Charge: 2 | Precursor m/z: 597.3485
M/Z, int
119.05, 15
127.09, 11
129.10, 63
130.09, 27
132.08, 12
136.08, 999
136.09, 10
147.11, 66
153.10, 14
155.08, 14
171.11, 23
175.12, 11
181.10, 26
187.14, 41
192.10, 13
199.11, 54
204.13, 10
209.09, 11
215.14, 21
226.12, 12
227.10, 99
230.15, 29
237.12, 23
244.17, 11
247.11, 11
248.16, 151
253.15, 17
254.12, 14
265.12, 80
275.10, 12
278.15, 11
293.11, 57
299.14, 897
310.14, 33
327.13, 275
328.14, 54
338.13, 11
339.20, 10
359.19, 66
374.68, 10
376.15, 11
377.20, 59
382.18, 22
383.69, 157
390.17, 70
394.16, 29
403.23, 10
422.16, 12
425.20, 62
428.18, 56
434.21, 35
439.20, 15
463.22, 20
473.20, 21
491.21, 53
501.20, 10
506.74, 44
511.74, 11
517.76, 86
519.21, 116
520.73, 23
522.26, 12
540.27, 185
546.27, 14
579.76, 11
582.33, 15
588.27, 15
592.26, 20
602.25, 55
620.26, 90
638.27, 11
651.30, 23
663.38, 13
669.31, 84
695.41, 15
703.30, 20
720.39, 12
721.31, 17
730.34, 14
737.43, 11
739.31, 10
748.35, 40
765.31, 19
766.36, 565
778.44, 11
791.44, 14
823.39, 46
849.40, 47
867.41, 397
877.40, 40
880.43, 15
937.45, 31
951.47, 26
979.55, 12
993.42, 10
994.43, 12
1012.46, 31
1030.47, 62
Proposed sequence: TIELGLSHVPK, 90%
Modifications: none
Chemical formula: C54H92N14O16
Error: +0.7 ppm
Explained intensity: 4%
Bond coverage: 4 of 10
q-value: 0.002
Assigned peaks:
147.11: y1
244.17: y2
737.43: y7
979.55: y9
215.14: b2
129.10: y1-18
130.09: y1-17
663.38: y6-17
720.39: y7-17
187.14: a2

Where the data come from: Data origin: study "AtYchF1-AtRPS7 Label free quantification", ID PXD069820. Species of origin: Arabidopsis thaliana. Experimental condition: material: whole seedlings; time: 11 days old. Protein digestion was performed with trypsin. Mass spectrometer: Orbitrap Fusion Lumos. Fragmentation method: HCD.